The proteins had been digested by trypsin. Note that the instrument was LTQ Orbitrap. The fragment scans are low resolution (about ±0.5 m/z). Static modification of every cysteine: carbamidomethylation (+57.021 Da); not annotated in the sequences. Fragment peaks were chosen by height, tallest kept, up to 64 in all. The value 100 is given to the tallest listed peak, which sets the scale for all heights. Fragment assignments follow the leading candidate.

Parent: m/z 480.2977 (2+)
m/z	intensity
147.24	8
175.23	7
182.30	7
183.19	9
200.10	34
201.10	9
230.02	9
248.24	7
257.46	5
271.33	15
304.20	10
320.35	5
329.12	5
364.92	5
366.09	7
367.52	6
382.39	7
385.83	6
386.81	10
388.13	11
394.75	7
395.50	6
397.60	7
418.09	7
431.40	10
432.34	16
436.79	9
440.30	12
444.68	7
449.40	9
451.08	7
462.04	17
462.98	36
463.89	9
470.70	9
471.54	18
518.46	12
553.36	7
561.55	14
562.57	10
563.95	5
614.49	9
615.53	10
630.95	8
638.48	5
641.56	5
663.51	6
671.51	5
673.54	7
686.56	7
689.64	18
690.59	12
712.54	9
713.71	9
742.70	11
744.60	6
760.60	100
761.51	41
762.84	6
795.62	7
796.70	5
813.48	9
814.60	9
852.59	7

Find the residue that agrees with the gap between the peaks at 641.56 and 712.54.
Between the peaks lies a gap of 70.98, matching alanine (A), for which the residue mass is 71.04.

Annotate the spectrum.
147.24 y1+, 182.30 b2-H2O+, 183.19 b2-NH3+, 200.10 b2+, 248.24 y2+, 271.33 b3+, 382.39 b4-NH3+, 432.34 y4+, 471.54 prec-H2O++, 561.55 y5+, 641.56 b6+, 671.51 y6-H2O+, 689.64 y6+, 712.54 b7+, 760.60 y7+, 761.51 y7+ iso1, 795.62 b8-H2O+, 813.48 b8+

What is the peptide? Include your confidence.
1. AKAKELATK, firm